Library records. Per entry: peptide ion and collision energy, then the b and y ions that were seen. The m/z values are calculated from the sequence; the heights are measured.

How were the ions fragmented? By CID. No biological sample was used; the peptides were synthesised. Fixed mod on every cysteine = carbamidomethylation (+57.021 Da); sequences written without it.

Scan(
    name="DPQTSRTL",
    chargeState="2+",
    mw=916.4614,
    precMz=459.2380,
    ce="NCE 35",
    peak_list={132.102: (39, "y1"), 213.087: (145, "b2"), 233.150: (171, "y2"), 341.146: (158, "b3"), 343.167: (53, "b6^2"), 353.198: (368, "y6^2"), 389.251: (171, "y3"), 393.691: (447, "b7^2"), 401.725: (828, "y7^2"), 442.193: (460, "b4"), 476.283: (670, "y4"), 529.225: (105, "b5"), 577.330: (999, "y5"), 685.326: (197, "b6"), 705.389: (315, "y6"), 786.374: (197, "b7")}
)

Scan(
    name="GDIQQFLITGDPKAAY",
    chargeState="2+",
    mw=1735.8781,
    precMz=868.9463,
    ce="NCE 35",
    peak_list={286.140: (20, "b3"), 414.198: (20, "b4"), 524.787: (20, "y10^2"), 542.257: (50, "b5"), 549.303: (10, "y5"), 662.351: (20, "y12^2"), 664.330: (290, "y6"), 689.325: (230, "b6"), 707.372: (100, "b13^2"), 721.352: (869, "y7"), 726.380: (110, "y13^2"), 742.891: (30, "b14^2"), 778.409: (40, "b15^2"), 782.922: (120, "y14^2"), 802.409: (939, "b7"), 822.399: (999, "y8"), 840.436: (589, "y15^2"), 915.493: (579, "b8"), 935.483: (370, "y9"), 1016.541: (410, "b9"), 1048.567: (250, "y10"), 1073.563: (110, "b10"), 1195.636: (160, "y11"), 1323.694: (110, "y12"), 1451.753: (20, "y13")}
)

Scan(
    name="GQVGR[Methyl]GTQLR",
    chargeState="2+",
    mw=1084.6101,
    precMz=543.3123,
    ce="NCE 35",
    peak_list={175.119: (340, "y1"), 186.087: (280, "b2"), 285.156: (80, "b3"), 287.669: (10, "y5^2"), 288.203: (80, "y2"), 335.685: (20, "b7^2"), 342.177: (60, "b4"), 372.727: (60, "y6^2"), 399.714: (60, "b8^2"), 401.238: (50, "y7^2"), 416.262: (100, "y3"), 450.772: (120, "y8^2"), 456.257: (100, "b9^2"), 512.294: (400, "b5"), 514.802: (40, "y9^2"), 517.309: (200, "y4"), 569.315: (40, "b6"), 574.331: (889, "y5"), 670.363: (100, "b7"), 798.422: (440, "b8"), 900.537: (10, "y8"), 911.506: (999, "b9")}
)

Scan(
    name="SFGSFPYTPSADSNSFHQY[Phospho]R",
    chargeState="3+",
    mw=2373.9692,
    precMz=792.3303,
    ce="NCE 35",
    peak_list={379.161: (10, "b4"), 526.230: (50, "b5"), 617.238: (40, "y9^2"), 744.799: (90, "y12^2"), 876.854: (40, "y14^2"), 917.367: (10, "y6"), 925.381: (999, "y15^2"), 998.915: (140, "y16^2"), 1042.431: (30, "y17^2"), 1071.478: (190, "b10")}
)

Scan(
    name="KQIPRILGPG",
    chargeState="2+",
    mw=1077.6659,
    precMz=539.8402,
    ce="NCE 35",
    peak_list={173.092: (50, "y2"), 230.114: (140, "y3"), 257.161: (50, "b2"), 343.198: (40, "y4"), 355.221: (20, "y7^2"), 368.745: (20, "b6^2"), 370.245: (210, "b3"), 411.763: (20, "y8^2"), 425.287: (70, "b7^2"), 453.798: (50, "b8^2"), 456.282: (20, "y5"), 467.298: (180, "b4"), 475.793: (30, "y9^2"), 502.324: (160, "b9^2"), 612.383: (30, "y6"), 623.399: (20, "b5"), 709.436: (999, "y7"), 736.483: (50, "b6"), 822.520: (509, "y8"), 849.567: (110, "b7"), 906.588: (80, "b8"), 950.578: (470, "y9")}
)

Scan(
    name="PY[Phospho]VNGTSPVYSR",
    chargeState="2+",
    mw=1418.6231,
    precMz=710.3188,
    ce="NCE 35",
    peak_list={262.151: (120, "y2"), 341.090: (699, "b2"), 405.211: (20, "y7^2"), 425.214: (330, "y3"), 433.722: (40, "y8^2"), 440.158: (460, "b3"), 490.743: (30, "y9^2"), 524.283: (40, "y4"), 540.278: (30, "y10^2"), 554.201: (470, "b4"), 611.223: (90, "b5"), 621.336: (879, "y5"), 661.792: (240, "y11^2"), 799.302: (90, "b7"), 809.415: (260, "y7"), 866.437: (709, "y8"), 980.480: (999, "y9"), 995.423: (130, "b9"), 1079.548: (809, "y10"), 1158.487: (70, "b10"), 1245.519: (30, "b11"), 1322.578: (70, "y11")}
)

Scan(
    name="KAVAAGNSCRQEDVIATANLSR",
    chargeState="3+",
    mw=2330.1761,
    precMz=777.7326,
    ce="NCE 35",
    peak_list={262.151: (10, "y2"), 280.661: (50, "y5^2"), 299.208: (40, "b3"), 370.245: (50, "b4"), 375.235: (30, "y3"), 423.246: (30, "y8^2"), 430.208: (20, "b9^2"), 441.282: (100, "b5"), 472.780: (20, "y9^2"), 489.278: (60, "y4"), 498.303: (30, "b6"), 508.259: (40, "b10^2"), 530.293: (20, "y10^2"), 560.315: (130, "y5"), 572.288: (40, "b11^2"), 594.815: (30, "y11^2"), 612.346: (30, "b7"), 636.809: (140, "b12^2"), 658.844: (40, "y12^2"), 661.363: (340, "y6"), 694.323: (639, "b13^2"), 699.378: (70, "b8"), 732.400: (519, "y7"), 736.894: (140, "y13^2"), 743.857: (519, "b14^2"), 800.399: (310, "b15^2"), 816.910: (50, "y14^2"), 835.918: (280, "b16^2"), 845.484: (360, "y8"), 859.409: (30, "b9"), 860.426: (170, "y15^2"), 886.441: (70, "b17^2"), 917.447: (130, "y16^2"), 921.960: (70, "b18^2"), 944.552: (400, "y9"), 945.958: (579, "y17^2"), 978.981: (50, "b19^2"), 981.477: (659, "y18^2"), 1015.510: (60, "b10"), 1016.995: (879, "y19^2"), 1035.523: (40, "b20^2"), 1059.579: (100, "y10"), 1066.529: (789, "y20^2"), 1079.039: (100, "b21^2"), 1102.048: (999, "y21^2"), 1188.622: (40, "y11"), 1316.680: (20, "y12")}
)

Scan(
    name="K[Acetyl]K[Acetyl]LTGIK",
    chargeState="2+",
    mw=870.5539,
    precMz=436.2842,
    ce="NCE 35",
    peak_list={147.113: (130, "y1"), 260.197: (40, "y2"), 266.179: (10, "y5^2"), 317.218: (130, "y3"), 341.218: (160, "b2"), 351.231: (170, "y6^2"), 418.266: (410, "y4"), 454.302: (100, "b3"), 531.350: (529, "y5"), 555.350: (140, "b4"), 612.372: (80, "b5"), 701.456: (999, "y6"), 725.456: (180, "b6")}
)

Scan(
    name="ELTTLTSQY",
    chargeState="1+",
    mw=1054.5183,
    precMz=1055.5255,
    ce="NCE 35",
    peak_list={310.140: (23, "y2"), 344.182: (34, "b3"), 397.172: (34, "y3"), 445.229: (80, "b4"), 498.219: (230, "y4"), 558.313: (356, "b5"), 611.304: (184, "y5"), 659.361: (390, "b6"), 712.351: (253, "y6"), 746.393: (230, "b7"), 813.399: (230, "y7"), 874.452: (999, "b8"), 926.483: (11, "y8")}
)